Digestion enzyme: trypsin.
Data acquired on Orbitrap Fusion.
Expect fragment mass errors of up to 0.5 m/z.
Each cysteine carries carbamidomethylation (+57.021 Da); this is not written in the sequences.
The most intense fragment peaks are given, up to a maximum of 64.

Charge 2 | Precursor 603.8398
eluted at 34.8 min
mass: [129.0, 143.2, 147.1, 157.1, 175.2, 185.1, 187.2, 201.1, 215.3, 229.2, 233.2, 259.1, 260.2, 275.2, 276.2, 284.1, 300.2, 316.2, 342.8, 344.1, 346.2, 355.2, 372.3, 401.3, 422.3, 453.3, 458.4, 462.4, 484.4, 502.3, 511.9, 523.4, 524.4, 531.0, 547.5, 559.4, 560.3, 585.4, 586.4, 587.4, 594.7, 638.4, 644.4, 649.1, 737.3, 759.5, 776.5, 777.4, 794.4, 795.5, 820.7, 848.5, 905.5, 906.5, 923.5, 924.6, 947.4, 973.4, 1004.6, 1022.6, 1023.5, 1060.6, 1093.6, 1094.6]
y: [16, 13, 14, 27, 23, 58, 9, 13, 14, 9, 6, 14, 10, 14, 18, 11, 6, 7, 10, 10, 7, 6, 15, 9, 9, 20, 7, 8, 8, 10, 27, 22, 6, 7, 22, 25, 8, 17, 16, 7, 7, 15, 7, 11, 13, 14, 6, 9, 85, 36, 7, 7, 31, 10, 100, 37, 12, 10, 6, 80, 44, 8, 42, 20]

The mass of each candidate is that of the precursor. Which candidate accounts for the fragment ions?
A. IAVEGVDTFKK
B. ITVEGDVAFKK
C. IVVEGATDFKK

A: IAVEGVDTFKK.

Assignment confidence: 0.99
Explained peaks: 147.1 = y1; 157.1 = a2; 185.1 = b2; 275.2 = y2; 284.1 = b3; 422.3 = y3; 462.4 = y8++; 511.9 = y9++; 523.4 = y4; 524.4 = y4 13C; 531.0 = b10++; 547.5 = y10++; 638.4 = y5; 737.3 = y6; 776.5 = y7-H2O; 777.4 = y7-NH3; 794.4 = y7; 795.5 = y7 13C; 923.5 = y8; 924.6 = y8 13C; 1004.6 = y9-H2O; 1022.6 = y9; 1023.5 = y9 13C; 1060.6 = b10; 1093.6 = y10; 1094.6 = y10 13C